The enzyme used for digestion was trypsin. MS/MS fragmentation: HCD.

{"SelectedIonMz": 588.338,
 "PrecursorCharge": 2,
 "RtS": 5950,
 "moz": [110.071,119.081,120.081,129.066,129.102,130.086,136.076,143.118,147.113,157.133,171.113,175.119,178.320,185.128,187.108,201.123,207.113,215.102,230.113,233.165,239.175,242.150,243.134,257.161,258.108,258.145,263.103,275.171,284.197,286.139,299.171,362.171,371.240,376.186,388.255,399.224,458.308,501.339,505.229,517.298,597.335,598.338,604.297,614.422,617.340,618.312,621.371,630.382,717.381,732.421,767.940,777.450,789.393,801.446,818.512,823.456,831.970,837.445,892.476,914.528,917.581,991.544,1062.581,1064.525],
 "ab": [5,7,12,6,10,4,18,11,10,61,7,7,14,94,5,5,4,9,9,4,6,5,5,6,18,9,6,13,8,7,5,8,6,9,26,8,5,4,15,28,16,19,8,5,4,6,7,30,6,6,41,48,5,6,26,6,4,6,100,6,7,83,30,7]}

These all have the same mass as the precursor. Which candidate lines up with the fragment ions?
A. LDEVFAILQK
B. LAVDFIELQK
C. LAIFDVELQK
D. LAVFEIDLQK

B, LAVDFIELQK.

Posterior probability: 0.99
Ion assignments: 120.081 -> Imm-F, 129.102 -> y1-H2O, 130.086 -> y1-NH3, 143.118 -> int(AV-CO), 147.113 -> y1, 157.133 -> a2, 171.113 -> int(AV), 185.128 -> b2, 187.108 -> int(VD-CO), 215.102 -> int(VD), 242.150 -> int(LQ), 243.134 -> int(IE), 257.161 -> y2-H2O, 258.145 -> y2-NH3, 263.103 -> int(DF), 275.171 -> y2, 284.197 -> b3, 286.139 -> int(AVD), 362.171 -> int(VDF), 376.186 -> int(DFI), 388.255 -> y3, 399.224 -> b4, 505.229 -> int(DFIE), 517.298 -> y4, 630.382 -> y5, 777.450 -> y6, 892.476 -> y7, 991.544 -> y8, 1062.581 -> y9